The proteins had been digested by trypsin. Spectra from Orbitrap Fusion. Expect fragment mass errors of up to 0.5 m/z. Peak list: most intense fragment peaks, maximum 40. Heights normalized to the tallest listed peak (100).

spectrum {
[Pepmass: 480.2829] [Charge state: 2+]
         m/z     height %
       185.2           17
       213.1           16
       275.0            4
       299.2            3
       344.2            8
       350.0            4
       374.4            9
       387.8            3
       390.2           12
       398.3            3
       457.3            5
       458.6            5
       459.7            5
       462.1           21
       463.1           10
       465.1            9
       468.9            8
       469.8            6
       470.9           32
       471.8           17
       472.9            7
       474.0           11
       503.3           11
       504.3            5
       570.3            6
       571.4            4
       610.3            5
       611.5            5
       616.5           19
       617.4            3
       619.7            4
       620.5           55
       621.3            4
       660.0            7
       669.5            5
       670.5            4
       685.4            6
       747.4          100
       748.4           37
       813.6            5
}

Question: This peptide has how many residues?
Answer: Its length is 8 residues.

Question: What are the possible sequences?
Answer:
1. VIMLLDQK, probability 99%

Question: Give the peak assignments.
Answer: 747.4 [y6], 748.4 [y6 isotope], 470.9 [parent-18^2+], 616.5 [y5], 185.2 [a2], 213.1 [b2], 390.2 [y3], 503.3 [y4], 374.4 [y6^2+], 344.2 [b3], 685.4 [b6], 570.3 [b5], 457.3 [b4], 813.6 [b7], 275.0 [y2], 617.4 [y5 isotope]